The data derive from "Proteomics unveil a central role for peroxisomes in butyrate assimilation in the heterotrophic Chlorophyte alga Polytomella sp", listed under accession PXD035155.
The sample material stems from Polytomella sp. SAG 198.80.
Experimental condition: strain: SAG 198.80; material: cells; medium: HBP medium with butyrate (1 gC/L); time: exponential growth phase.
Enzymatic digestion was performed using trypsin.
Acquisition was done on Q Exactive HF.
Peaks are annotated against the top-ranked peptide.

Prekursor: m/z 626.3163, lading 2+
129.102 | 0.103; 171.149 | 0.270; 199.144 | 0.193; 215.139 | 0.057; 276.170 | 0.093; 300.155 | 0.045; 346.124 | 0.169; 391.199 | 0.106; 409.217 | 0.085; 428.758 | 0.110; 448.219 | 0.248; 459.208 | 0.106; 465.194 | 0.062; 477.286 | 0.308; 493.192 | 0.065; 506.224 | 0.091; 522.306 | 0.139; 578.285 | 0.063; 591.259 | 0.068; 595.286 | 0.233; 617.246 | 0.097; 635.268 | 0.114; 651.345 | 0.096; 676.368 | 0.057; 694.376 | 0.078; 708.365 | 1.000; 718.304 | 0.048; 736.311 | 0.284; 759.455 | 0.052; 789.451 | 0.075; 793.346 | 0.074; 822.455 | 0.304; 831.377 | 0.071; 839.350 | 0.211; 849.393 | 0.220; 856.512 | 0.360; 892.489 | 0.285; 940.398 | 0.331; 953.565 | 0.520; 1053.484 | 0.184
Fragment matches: 448.22 y3 +KDW, 595.29 y4 +F, 839.35 y6 +ED, 940.40 y7 +T, 1053.48 y8 +L, 199.14 b2 +VV, 171.15 a2, 346.12 internal TED, 391.20 internal DFK, 459.21 internal LTED, 493.19 internal TEDF, 506.22 internal DFKD
Interpretation: VVLTEDFKDW - 99%
Modified residues: none
Molecular formula: C59H86N12O18
Error: -0.2 ppm
Bond coverage: 5 of 9
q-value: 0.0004
Protein: Enoyl reductase (ER) domain-containing protein (PPAR00522_LOCUS15430, A0A7S0VAU5)
Measured neutral mass: 1250.618 Da